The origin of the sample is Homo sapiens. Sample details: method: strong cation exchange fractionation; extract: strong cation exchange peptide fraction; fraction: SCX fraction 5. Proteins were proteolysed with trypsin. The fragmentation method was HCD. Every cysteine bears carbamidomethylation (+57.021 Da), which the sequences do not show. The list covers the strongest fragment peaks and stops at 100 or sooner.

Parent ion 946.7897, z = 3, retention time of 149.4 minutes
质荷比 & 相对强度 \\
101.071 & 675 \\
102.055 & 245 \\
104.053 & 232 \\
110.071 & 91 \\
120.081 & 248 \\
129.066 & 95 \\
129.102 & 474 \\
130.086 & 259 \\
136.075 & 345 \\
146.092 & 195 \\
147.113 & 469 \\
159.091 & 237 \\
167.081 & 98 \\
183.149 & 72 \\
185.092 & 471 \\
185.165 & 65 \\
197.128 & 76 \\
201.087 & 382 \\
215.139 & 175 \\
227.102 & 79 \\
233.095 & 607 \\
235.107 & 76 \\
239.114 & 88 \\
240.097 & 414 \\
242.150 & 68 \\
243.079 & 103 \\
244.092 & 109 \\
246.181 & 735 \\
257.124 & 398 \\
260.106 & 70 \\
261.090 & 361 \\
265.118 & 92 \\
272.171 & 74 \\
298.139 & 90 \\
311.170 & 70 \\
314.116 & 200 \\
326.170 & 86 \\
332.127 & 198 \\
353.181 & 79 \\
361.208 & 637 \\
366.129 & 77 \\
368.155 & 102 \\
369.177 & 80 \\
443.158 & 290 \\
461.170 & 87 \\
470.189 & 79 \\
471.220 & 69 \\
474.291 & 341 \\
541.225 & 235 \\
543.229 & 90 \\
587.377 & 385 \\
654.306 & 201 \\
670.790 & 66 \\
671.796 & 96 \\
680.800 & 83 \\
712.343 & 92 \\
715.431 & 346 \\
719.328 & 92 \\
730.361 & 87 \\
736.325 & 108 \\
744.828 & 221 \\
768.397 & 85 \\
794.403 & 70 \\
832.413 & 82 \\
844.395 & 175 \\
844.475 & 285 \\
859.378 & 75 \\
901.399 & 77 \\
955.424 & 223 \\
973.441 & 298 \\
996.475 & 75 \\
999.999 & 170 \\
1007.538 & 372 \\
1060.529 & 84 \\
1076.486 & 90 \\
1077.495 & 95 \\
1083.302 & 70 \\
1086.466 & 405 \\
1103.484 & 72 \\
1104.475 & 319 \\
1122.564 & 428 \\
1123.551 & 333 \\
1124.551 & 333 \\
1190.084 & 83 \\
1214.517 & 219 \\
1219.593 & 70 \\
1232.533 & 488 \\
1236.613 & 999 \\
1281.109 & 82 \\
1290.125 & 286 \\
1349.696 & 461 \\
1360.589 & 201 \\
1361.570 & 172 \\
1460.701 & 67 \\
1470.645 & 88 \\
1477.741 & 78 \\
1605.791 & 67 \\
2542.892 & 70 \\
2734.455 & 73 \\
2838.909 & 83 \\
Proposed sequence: EMAEIRDQMQQQLNDYEQLLDVK as its M+1 isotope (90%)
Mods: none
Calculated monoisotopic mass: 2836.3371 Da
Explained intensity: 70%
Bonds covered: 19 of 22
Protein: Lamin-B1 (LMNB1, P20700)
Protein positions: 345-367
Order not shown by the fragments: E1-M2, I5-R6, D7-Q8
Interpreted peaks:
| m/z | ion |
|---|---|
| 1236.613 | y10 |
| 246.181 | y2 |
| 101.071 | imm Q |
| 361.208 | y3 |
| 233.095 | a2 |
| 1232.533 | b10 |
| 129.102 | y1-18 |
| 147.113 | y1 |
| 1349.696 | y11 |
| 1122.564 | y9 |
| 1086.466 | b9-18 |
| 257.124 | internal QQ |
| 587.377 | y5 |
| 201.087 | internal AE |
| 1007.538 | y8 |
| 261.090 | b2 |
| 715.431 | y6 |
| 136.075 | imm Y |
| 474.291 | y4 |
| 1123.551 | y18-18^2 |
| 1104.475 | b9 |
| 973.441 | b8 |
| 443.158 | b4-18 |
| 844.475 | y7 |
| 130.086 | y1-17 |
| 102.055 | a1 |
| 104.053 | imm M |
| 955.424 | b8-18 |
| 744.828 | b12^2 |
| 1214.517 | b10-18 |
| 1360.589 | b11 |
| 314.116 | b3-18 |
| 332.127 | b3 |
| 244.092 | internal DQ |
| 736.325 | b12-17^2 |
| 243.079 | b2-18 |
| 671.796 | b11-18^2 |
| 1077.495 | a9 M+1 |
| 712.343 | b6-18 |
| 1076.486 | a9 |
| 1470.645 | b12-18 |
| 461.170 | b4 |
| 730.361 | b6 |
| 680.800 | b11^2 |
| 1477.741 | y12 |
| 1219.593 | y10-17 |
| 260.106 | internal QM |
| 794.403 | y13-18^2 |
| 471.220 | internal QLND |
| 242.150 | internal QL |
| 1605.791 | y13 |
| 1460.701 | y12-17 |